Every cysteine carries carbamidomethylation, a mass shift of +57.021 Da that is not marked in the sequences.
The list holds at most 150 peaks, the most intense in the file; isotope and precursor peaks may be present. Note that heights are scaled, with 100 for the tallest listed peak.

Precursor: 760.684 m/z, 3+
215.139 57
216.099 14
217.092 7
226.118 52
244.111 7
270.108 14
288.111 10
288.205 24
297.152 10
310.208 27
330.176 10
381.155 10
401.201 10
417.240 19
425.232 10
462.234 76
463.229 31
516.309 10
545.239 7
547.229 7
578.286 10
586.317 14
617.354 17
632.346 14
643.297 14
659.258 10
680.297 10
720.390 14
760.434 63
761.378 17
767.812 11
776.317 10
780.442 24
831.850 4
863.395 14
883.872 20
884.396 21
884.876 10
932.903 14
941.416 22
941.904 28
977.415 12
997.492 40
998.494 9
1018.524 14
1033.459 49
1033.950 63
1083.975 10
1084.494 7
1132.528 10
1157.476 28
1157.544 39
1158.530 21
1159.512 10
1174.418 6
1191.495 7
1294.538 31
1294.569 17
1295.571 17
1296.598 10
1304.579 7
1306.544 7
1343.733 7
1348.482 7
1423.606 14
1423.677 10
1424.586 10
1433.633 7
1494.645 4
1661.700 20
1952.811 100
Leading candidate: LTIADSQQEHCGCYTVELR
How sure: near certain, 99%
Lower-ranked matches: none
Chemical formula: C94H150N28O34S2
Calculated monoisotopic mass: 2279.0311 Da
Matched intensity: 35%
Ion assignments:
215.139 b2
288.205 y2
310.208 b3-H2O
401.201 TIAD internal
417.240 y3
516.309 y4
617.354 y5
767.812 y12-NH3²⁺
831.850 y13-NH3²⁺
883.872 y14²⁺
997.492 y8
998.494 y8 13C
1033.459 y17²⁺
1083.975 y18²⁺
1294.569 y10
1295.571 y10 13C
1423.606 y11
1661.700 y13-H2O
1952.811 y16

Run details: In terms of species, the sample is from Oncorhynchus mykiss. Proteins were digested with trypsin. Tandem mass spectra were obtained on TripleTOF 5600.